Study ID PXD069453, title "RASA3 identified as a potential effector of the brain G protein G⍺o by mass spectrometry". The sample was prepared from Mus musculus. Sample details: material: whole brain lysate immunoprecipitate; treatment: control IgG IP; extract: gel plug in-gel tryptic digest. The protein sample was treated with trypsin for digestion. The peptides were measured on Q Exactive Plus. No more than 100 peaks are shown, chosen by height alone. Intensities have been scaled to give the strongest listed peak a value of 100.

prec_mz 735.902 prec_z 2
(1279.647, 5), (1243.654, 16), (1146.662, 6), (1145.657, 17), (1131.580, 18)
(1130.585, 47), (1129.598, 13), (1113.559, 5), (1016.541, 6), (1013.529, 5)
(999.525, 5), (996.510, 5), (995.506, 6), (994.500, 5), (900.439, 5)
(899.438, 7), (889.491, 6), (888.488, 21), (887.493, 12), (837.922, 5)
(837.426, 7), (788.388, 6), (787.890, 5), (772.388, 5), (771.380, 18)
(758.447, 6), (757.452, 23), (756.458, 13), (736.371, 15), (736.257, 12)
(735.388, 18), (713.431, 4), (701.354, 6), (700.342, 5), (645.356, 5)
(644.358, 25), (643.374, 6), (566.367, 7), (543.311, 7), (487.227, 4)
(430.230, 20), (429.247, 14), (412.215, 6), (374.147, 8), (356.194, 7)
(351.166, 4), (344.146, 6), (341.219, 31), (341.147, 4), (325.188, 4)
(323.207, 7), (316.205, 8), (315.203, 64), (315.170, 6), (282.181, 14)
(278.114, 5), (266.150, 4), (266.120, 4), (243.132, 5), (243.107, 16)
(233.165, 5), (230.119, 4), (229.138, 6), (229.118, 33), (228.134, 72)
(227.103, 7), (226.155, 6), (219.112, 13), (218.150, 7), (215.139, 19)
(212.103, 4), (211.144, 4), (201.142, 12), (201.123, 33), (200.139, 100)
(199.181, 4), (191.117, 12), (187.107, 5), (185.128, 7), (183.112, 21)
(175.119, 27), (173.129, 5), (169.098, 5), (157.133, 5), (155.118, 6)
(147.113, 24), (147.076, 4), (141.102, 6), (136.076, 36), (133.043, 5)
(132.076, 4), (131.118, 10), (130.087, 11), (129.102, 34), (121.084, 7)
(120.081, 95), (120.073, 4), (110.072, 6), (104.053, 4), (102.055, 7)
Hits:
- NLINQMLTIN[+0.9840]PAK - 0.95
Intensity explained: 54%; Stretches of unproven order: N1-L2
Ion assignments: 147.11 -> y1; 218.15 -> y2; 315.20 -> y3; 430.23 -> y4; 543.31 -> y5; 644.36 -> y6; 757.45 -> y7; 888.49 -> y8; 1016.54 -> y9; 1130.59 -> y10; 1243.65 -> y11; 228.13 -> b2; 341.22 -> b3; 129.10 -> y1-H2O; 130.09 -> y1-NH3; 201.12 -> y2-NH3; 999.53 -> y9-NH3; 1113.56 -> y10-NH3; 323.21 -> b3-H2O; 200.14 -> a2; 141.10 -> internal-PA-CO; 169.10 -> internal-PA; 215.14 -> internal-LT; 229.12 -> internal-IN[+0.9840]; 243.11 -> internal-NQ; 356.19 -> internal-INQ; 374.15 -> internal-NQM; 104.05 -> imm(M); 201.14 -> a2 13C; 229.14 -> b2 13C; 230.12 -> internal-IN[+0.9840] 13C; 316.21 -> y3 13C; 645.36 -> y6 13C; 889.49 -> y8 13C; 1131.58 -> y10 13C